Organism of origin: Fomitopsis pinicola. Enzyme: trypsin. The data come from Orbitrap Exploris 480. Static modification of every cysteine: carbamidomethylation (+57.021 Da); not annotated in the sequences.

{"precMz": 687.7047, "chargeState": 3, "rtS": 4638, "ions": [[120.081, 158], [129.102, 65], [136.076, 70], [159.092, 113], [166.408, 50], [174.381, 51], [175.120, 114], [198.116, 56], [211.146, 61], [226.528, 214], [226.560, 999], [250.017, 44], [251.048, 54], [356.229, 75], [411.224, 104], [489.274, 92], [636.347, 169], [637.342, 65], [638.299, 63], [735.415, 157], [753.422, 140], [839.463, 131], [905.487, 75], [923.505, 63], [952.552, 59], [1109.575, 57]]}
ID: KAGVPGLSELADSTVFSQVR
Match probability: 90%
Mods: none
Elemental formula: C90H149N25O30
Error: +1.0 ppm
Explained intensity: 38%
Peak assignments: {"b3-H2O++": 120.081, "y1": 175.120, "b4": 356.229, "b9-H2O++": 411.224, "y4": 489.274, "y5": 636.347, "y6": 735.415, "b9": 839.463, "y8-H2O": 905.487, "y8": 923.505, "b10": 952.552, "y10": 1109.575}